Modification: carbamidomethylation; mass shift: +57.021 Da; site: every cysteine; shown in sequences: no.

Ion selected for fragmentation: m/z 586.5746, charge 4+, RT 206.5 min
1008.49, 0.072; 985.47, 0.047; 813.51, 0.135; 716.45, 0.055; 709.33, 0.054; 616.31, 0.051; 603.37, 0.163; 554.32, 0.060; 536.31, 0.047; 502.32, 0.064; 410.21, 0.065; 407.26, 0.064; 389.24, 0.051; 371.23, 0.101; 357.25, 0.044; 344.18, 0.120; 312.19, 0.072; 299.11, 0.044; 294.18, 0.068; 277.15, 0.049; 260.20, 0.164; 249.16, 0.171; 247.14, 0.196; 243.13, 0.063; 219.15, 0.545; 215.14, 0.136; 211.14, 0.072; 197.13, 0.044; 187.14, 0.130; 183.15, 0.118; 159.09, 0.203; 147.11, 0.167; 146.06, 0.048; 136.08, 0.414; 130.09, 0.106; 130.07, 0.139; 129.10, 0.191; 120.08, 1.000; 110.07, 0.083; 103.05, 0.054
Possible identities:
* FVYLDEKQHAWLPLTIEIK - near certain
Modifications: none
Calculated monoisotopic mass: 2342.2675 Da
Backbone bonds with an ion: 10 of 18
Taxon: Homo sapiens
Precursor neutral mass: 2342.269 Da
Residues whose order the peaks leave open: F1-V2, L4-A10, W11-L12
Annotated peaks: 120.08 is imm(F), 219.15 is a2, 136.08 is imm(Y), 159.09 is imm(W), 247.14 is b2, 129.10 is y1-H2O, 249.16 is internal-YL-CO, 147.11 is y1, 260.20 is y2, 603.37 is y5, 215.14 is internal-LT, 813.51 is y7, 187.14 is internal-LT-CO, 344.18 is internal-TIE, 183.15 is internal-LP-CO, 130.09 is y1-NH3, 371.23 is y3-H2O, 110.07 is imm(H), 211.14 is internal-LP, 312.19 is internal-PLT, 294.18 is internal-PLT-H2O, 410.21 is b3, 502.32 is y4, 407.26 is y7++, 243.13 is internal-IE, 554.32 is internal-PLTIE, 716.45 is y6, 389.24 is y3, 616.31 is b10++, 277.15 is internal-YL, 197.13 is internal-LT-H2O

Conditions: The sample is from Homo sapiens. Recorded for this sample: material: peripheral blood mononuclear cells; treatment: inflammatory stimulation; extract: cytoplasmic protein fraction; method: Q Exactive, shotgun LC-MS/MS. The proteins underwent trypsin digestion. The method of fragmentation was HCD.